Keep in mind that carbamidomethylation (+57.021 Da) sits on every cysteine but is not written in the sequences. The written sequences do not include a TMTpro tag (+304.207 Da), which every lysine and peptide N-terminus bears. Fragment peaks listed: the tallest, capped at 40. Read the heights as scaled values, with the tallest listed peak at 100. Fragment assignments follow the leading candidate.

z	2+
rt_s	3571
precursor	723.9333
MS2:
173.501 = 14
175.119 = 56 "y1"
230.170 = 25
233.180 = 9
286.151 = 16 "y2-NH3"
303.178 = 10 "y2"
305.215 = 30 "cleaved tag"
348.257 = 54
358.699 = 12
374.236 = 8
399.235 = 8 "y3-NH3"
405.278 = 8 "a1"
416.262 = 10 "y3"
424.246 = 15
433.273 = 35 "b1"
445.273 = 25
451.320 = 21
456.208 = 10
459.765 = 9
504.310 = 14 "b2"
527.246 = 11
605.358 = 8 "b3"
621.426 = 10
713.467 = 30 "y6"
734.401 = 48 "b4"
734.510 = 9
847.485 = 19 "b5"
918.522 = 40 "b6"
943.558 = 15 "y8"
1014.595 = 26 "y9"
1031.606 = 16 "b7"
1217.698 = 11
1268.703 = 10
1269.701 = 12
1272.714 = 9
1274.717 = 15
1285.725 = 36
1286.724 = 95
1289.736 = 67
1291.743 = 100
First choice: QATELALLQR - 0.99
Chemical formula: C57[13C]7H112N16[15N]2O19 | Calculated mass: 1445.8527 Da | Precursor mass error: -0.4 ppm | Share of listed intensity explained: 40% | Bonds covered: 9 of 9 | Protein match: Rho guanine nucleotide exchange factor 2 (Arhgef2, Q5FVC2) | Precursor neutral mass: 1445.852 Da

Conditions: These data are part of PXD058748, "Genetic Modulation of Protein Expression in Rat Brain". Organism of origin: Rattus norvegicus. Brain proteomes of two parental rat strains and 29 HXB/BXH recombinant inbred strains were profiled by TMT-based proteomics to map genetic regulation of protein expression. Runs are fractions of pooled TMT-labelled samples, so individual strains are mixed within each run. Recorded for this sample: material: whole brain. Proteins were proteolysed with trypsin. Fragment spectra were generated by HCD and measured on Orbitrap Fusion.